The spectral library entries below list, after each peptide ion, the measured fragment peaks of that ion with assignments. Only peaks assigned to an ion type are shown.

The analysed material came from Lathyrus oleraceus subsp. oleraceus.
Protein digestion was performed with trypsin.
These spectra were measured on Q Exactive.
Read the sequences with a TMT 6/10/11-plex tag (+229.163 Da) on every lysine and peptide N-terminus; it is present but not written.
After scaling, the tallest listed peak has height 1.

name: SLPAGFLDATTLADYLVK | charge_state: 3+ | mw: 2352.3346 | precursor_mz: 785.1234
# Product m/z	RelativeIntensity	Ion
120.081	0.35	imm. F
136.076	0.09	imm. Y
159.076	0.03	DA-28 internal
177.102	0.04	GF-28 internal
187.071	0.03	DA internal
187.144	0.05	TL-28 internal
205.097	0.02	GF internal
215.139	0.03	TL internal
226.118	0.02	PAG internal
229.118	0.07	LD internal
230.170	0.19	cleaved tag
251.102	0.03	DY-28 internal
279.098	0.03	DY internal
289.207	0.02	a1
300.155	0.06	LDA internal
317.202	0.11	b1
350.134	0.04	ADY internal
373.187	0.02	PAGF internal
376.187	0.05	FLD internal
376.275	0.48	y1
402.291	0.07	a2
412.276	0.03	b2-18
430.286	0.32	b2
433.208	0.04	GFLD internal
475.344	0.44	y2
527.339	0.02	b3
570.381	0.03	a4
588.428	0.20	y3
598.376	0.22	b4
601.297	0.06	PAGFLD internal
627.402	0.02	a5
655.397	0.81	b5
751.491	0.16	y4
774.470	0.21	a6
802.466	1.00	b6
866.518	0.13	y5
887.553	0.02	a7
915.550	0.26	b7
937.556	0.14	y6
1012.567	0.02	b8-18
1030.577	0.31	b8
1050.642	0.04	y7
1101.615	0.13	b9
1151.687	0.02	y8
1184.652	0.04	b10-18
1202.656	0.02	b10
1285.703	0.11	b11-18
END
Chance of being right: 99%